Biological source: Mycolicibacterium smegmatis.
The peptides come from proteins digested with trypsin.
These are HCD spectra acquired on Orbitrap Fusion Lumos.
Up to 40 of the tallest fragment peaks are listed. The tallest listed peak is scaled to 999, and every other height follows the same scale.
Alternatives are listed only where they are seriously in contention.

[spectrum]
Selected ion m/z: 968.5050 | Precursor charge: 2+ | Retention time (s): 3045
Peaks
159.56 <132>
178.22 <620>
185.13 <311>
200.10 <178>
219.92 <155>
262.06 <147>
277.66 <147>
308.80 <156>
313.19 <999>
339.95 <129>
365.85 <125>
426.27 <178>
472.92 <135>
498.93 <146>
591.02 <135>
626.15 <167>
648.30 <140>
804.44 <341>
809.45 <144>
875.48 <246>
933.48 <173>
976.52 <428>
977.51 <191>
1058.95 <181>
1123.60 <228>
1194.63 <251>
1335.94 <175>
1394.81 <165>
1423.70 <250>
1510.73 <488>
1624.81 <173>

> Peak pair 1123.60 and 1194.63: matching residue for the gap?
Gap of 71.03 observed, consistent with residue mass 71.04 for alanine (A).

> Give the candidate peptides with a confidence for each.
IAQLSGGDAFTASSLEQLK [99%]

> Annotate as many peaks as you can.
804.44 → y7
875.48 → y8 +A
976.52 → y9 +T
1123.60 → y10 +F
1194.63 → y11 +A
1423.70 → y14 +GGD
1510.73 → y15 +S
185.13 → b2 +IA
313.19 → b3 +Q
426.27 → b4 +L
200.10 → int. AQ